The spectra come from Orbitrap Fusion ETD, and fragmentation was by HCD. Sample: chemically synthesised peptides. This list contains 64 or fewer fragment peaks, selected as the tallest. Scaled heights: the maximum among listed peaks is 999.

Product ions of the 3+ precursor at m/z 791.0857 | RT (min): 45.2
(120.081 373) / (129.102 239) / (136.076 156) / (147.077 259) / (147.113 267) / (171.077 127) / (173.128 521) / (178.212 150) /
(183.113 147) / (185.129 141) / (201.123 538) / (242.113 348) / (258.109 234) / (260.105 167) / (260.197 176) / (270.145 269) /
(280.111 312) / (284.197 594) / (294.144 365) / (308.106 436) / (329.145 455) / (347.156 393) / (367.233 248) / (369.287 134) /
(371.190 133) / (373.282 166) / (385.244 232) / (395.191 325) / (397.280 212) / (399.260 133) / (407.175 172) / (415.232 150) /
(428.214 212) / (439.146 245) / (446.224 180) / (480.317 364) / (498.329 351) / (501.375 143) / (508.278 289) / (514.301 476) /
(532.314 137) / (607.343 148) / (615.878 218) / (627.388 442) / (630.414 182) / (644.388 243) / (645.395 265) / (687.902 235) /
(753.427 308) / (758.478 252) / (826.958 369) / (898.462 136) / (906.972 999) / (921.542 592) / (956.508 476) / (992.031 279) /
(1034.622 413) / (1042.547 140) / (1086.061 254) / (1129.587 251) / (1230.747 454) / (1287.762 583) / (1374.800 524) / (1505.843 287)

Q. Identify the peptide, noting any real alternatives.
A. ISSTAVC[Carbamidomethyl]FMSGPVLYQEKLLK
P(correct): 99%

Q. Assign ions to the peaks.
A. 906.97 is y15++; 921.54 is y7+; 1287.76 is y11+; 201.12 is b2+; 1374.80 is y12+; 173.13 is a2+; 956.51 is y16++; 1230.75 is y10+; 308.11 is C[Carbamidomethyl]F internal; 1034.62 is y8+; 347.16 is SSTA internal; 120.08 is imm. F; 826.96 is y14++; 242.11 is SGP internal; 280.11 is C[Carbamidomethyl]F-CO internal; 753.43 is y13++; 1505.84 is y13+; 992.03 is y17++; 270.15 is b3-H2O+; 147.11 is y1+; 1086.06 is y19++; 758.48 is y6+; 1129.59 is y20++; 367.23 is GPVL internal; 439.15 is C[Carbamidomethyl]FM internal; 644.39 is y11++; 129.10 is y1-H2O+; 687.90 is y12++; 258.11 is QE internal; 615.88 is y10++; 630.41 is y5+; 260.20 is y2+; 407.18 is VC[Carbamidomethyl]F internal; 260.11 is VC[Carbamidomethyl] internal; 373.28 is y3+; 136.08 is imm. Y; 183.11 is b2-H2O+; 501.38 is y4+; 1042.55 is y18++; 898.46 is y15-NH3++; 371.19 is b4-H2O+

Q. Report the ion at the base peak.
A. The peak at m/z 906.972 is the ion y15++, which here means the last 15 residues (CFMSGPVLYQEKLLK), charge 2+.

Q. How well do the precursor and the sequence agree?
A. m/z (calc) = 791.0849; error = +1.1 ppm.

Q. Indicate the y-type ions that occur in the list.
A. y1, y2, y3, y4, y5, y6, y7, y8, y10, y11, y12, y13, y14, y15, y16, y17, y18, y19 and y20.